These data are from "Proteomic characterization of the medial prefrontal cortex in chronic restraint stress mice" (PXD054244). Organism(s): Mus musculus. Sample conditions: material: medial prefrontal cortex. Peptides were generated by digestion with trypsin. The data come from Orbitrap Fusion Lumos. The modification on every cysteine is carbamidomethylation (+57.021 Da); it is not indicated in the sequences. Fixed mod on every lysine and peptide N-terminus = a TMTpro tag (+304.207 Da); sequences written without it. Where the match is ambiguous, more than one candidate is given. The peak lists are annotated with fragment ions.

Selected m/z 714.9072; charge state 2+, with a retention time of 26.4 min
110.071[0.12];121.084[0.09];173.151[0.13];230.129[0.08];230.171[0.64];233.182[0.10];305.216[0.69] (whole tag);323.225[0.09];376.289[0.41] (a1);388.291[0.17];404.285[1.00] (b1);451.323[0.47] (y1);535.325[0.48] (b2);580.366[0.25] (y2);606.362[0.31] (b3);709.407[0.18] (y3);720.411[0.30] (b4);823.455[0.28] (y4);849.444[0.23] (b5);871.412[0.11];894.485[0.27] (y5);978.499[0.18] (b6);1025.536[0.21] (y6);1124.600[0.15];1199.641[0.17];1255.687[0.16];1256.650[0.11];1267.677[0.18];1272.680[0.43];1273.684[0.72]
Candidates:
#1 VMANEEK | 99%
Mods: only the fixed ones | Chemical formula: C49[13C]14H107N11[15N]4O19S | Calculated monoisotopic mass: 1427.7939 Da | Precursor error: +4.1 ppm | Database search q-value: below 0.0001 | Protein match: Serine/threonine-protein kinase TAO1 (Taok1, Q5F2E8) | Taxon: Mus musculus | Residues whose order the peaks leave open: none